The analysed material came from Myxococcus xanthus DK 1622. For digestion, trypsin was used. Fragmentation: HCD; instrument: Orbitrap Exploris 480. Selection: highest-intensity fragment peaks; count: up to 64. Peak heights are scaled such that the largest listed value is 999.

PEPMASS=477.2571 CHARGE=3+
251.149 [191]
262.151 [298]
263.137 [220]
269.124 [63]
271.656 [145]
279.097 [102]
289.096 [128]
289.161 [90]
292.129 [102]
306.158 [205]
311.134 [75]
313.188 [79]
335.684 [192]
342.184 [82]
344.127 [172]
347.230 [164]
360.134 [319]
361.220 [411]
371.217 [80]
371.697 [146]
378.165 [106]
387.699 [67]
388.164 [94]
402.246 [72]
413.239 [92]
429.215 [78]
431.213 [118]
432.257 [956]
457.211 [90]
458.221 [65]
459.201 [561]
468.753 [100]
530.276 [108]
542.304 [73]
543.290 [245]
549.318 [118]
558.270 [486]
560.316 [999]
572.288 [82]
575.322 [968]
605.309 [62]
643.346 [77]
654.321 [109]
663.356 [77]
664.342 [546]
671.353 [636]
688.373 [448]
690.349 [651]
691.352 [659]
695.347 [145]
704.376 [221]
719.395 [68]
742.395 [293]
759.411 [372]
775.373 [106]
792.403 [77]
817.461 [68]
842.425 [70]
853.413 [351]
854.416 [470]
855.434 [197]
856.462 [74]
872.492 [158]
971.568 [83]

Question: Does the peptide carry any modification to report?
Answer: Yes, the peptide bears carbamidomethylation on C2.

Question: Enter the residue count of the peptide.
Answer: The peptide has 13 residues.

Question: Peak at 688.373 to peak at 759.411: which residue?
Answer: gap=71.038; residue=alanine (A); residue mass=71.037

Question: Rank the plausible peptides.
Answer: AC[Carbamidomethyl]QVVLAQQAVSR
Assignment confidence: 0.99

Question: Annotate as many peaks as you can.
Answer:
y2+: 262.151
y5-H2O++: 271.656
int C[Carbamidomethyl]Q: 289.096
int LAQ: 313.188
y6-H2O++: 335.684
b3+: 360.134
y3+: 361.220
y7-NH3++: 371.697
int C[Carbamidomethyl]QV: 388.164
y4+: 432.257
b4+: 459.201
a5+: 530.276
y5-H2O+: 542.304
y5-NH3+: 543.290
b5+: 558.270
y5+: 560.316
b6-NH3+: 654.321
b6+: 671.353
y6+: 688.373
b7+: 742.395
y7+: 759.411
y8+: 872.492
y9+: 971.568
Likely co-fragmented peptide: YQNFIGGR/2 at m/z 477.74, with y3+ 289.161, b2+ 292.129, y4+ 402.246, y5+ 549.318, y6+ 663.356